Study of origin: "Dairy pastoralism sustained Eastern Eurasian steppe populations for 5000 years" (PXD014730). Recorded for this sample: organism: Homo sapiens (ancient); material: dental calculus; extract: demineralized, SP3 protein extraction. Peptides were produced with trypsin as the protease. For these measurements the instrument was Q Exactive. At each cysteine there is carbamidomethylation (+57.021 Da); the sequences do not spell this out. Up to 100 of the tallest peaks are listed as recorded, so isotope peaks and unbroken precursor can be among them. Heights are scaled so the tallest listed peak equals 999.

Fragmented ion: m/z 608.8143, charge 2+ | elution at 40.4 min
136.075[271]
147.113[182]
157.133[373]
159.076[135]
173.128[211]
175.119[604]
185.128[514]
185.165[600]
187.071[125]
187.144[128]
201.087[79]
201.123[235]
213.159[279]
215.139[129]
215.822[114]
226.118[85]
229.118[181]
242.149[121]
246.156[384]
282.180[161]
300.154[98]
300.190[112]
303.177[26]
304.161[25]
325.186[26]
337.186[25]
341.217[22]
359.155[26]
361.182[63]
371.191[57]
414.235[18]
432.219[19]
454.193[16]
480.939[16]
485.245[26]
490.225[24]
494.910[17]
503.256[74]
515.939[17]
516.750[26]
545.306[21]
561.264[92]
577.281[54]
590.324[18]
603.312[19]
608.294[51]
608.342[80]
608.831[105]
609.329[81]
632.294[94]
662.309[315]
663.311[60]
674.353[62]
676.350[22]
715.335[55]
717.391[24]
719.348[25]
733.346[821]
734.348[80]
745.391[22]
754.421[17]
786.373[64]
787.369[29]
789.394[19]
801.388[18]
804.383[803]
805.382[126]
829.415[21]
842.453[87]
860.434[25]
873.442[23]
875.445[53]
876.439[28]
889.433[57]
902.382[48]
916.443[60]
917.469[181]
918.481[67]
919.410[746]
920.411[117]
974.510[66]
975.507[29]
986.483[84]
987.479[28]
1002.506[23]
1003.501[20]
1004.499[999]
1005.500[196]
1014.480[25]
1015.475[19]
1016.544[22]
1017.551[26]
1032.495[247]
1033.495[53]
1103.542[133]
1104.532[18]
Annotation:
a2 157.133
internal DA-CO 159.076
y1 175.119
b2 185.128
internal DA 187.071
internal AE 201.087
internal LD-CO 201.123
internal LD 229.118
y2 246.156
internal ALD 300.154
internal DAAT 359.155
y3 361.182
internal ALDA 371.191
y4 490.225
y10^2+ 516.750
y5 561.264
y6 662.309
y6 isotope 663.311
y7-H2O 715.335
y7 733.346
y7 isotope 734.348
y8-H2O 786.373
y8 804.383
y8 isotope 805.382
y9-NH3 902.382
y9 919.410
y9 isotope 920.411
y10-H2O 1014.480
y10-H2O isotope 1015.475
y10 1032.495
y10 isotope 1033.495
Call: IALDAATAEDAR
Confidence in the match: almost certain, 99%
Mods: none; Calculated monoisotopic mass: 1215.6095 Da; Bonds covered: 10 of 11; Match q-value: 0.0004; Observed mass: 1215.614 Da; Residues the ladder does not order: I1-A2
Looks chimeric with: LVSLATEQAER, 2+, precursor 608.83. Ions: b2 213.159, b3 300.190, y2 304.161, y4 503.256, y5 632.294, y8 917.469, y9 1004.499